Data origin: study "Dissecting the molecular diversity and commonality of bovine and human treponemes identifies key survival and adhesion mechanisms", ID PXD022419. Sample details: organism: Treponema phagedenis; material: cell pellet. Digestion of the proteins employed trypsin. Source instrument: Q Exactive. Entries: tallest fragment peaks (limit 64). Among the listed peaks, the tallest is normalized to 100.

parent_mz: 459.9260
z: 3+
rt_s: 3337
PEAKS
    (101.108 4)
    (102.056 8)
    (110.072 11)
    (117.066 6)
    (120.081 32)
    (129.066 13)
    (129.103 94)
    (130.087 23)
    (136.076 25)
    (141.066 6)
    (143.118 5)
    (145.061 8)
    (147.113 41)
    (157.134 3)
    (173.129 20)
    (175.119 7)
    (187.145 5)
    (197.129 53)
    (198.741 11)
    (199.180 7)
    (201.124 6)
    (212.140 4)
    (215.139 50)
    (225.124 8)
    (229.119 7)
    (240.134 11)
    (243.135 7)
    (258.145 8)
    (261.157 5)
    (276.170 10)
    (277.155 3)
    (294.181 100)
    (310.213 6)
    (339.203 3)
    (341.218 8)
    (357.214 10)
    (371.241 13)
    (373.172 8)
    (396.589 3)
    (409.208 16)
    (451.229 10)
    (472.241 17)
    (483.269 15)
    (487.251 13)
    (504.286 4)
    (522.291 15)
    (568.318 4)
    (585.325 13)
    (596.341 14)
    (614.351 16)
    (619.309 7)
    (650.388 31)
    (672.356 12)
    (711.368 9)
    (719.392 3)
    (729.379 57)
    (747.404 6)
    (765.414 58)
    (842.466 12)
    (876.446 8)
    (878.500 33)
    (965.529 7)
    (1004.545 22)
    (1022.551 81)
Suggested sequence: ELIGSLDKLDFK
Confidence in the match: secure
Modified residues: none | Calculated mass: 1376.7551 Da | Matched intensity: 68% | Backbone bonds with an ion: 10 of 11 | From protein: Knotted carbamoyltransferase YgeW (ygeW, A0A0B7GWW4) | Location: 5-16 | Residues whose order the peaks leave open: E1-L2
Peak identities: [(101.108, "imm. K"), (102.056, "a1"), (117.066, "int(GS-CO)"), (120.081, "imm. F"), (129.103, "y1-H2O"), (130.087, "y1-NH3"), (145.061, "int(GS)"), (147.113, "y1"), (173.129, "int(SL-CO)"), (201.124, "int(SL)"), (215.139, "a2"), (225.124, "b2-H2O"), (229.119, "int(LD)"), (240.134, "int(IGS-H2O)"), (243.135, "b2"), (258.145, "int(IGS)"), (276.170, "y2-H2O"), (277.155, "y2-NH3"), (294.181, "y2"), (357.214, "int(LDK)"), (373.172, "int(GSLD)"), (409.208, "y3"), (472.241, "int(DKLD)"), (483.269, "y8(2+)"), (504.286, "y4-H2O"), (522.291, "y4"), (568.318, "y10(2+)"), (650.388, "y5"), (747.404, "y6-H2O"), (765.414, "y6"), (878.500, "y7"), (965.529, "y8"), (1004.545, "y9-H2O"), (1022.551, "y9")]